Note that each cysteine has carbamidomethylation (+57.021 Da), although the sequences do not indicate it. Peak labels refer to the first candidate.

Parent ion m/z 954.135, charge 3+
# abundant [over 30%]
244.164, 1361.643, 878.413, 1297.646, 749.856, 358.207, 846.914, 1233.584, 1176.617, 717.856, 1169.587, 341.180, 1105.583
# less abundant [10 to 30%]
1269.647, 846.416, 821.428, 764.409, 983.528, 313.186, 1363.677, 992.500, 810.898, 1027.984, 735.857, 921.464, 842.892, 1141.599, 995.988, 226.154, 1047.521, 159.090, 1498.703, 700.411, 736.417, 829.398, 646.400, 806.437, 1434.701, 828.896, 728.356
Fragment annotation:
y2 +PK	244.164
y3 +N	358.207
y7	806.437
y8 +D	921.464
y9 +A	992.500
y10 +I	1105.583
y11 +A	1176.617
b6	764.409
b7 +G	821.428
b9 +PE	1047.521
b11 +GE	1233.584
b12 +Q	1361.643
b13 +H	1498.703
b13++	749.856
b14++ +W	842.892
b15++ +A	878.413
b18++ +IAD	1027.984
y2-H2O	226.154
y3-NH3	341.180
b6-CH4SO	700.411
b9-CH4SO	983.528
b11-CH4SO	1169.587
b12-CH4SO	1297.646
b13-CH4SO	1434.701
a6	736.417
W immonium	159.090
Top candidate: RLYAM[+15.9949]IGPEGEQHWAIADFTSINPK (confidence 0.99)
Backbone bonds with an ion: 13 of 24
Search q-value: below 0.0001
Protein: Activator of Hsp90 ATPase 1 family protein (Fjoh_2147, A5FHZ1)
Position in protein: 65-89
Protein's organism: Flavobacterium johnsoniae
Order not shown by the fragments: R1-I6, P8-E9, G10-E11, F19-I22, P24-K25

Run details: Biological source: Flavobacterium johnsoniae UW101. The protein sample was treated with trypsin for digestion. The experiment used Orbitrap Fusion Lumos as its mass spectrometer.